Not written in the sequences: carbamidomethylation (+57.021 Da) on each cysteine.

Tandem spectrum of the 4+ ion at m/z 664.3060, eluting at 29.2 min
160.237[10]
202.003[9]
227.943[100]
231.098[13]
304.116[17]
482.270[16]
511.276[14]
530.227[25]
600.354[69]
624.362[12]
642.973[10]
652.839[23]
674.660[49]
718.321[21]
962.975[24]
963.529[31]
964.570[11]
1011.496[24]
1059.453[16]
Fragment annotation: 511.28: y(4)+, 624.36: y(5)+, 963.53: y(8)+, 482.27: y(8)++, 652.84: y(11)++, 962.98: y(16)++, 1011.50: y(17)++, 674.66: y(17)+++, 304.12: b(3)+, 231.10: int TE, 718.32: int PPEEQH
Possible identities:
1. SDTEAEPPEEQHPEDPELLHQAR (0.90)
PTMs: none
Formula: C111H168N32O44
Precursor mass error: +2.1 ppm
Observed mass: 2653.195 Da
Order taken from the database: S1-T3, E4-E6, P8-H12, P13-D15, P16-L18, H20-R23

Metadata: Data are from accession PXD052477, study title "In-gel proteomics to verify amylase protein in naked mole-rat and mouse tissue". Organisms in this study: Mus musculus and Heterocephalus glaber. Experimental condition: extract: in-gel tryptic digest. The protease here was trypsin. Spectra were acquired by HCD fragmentation; the instrument was Orbitrap Exploris 480.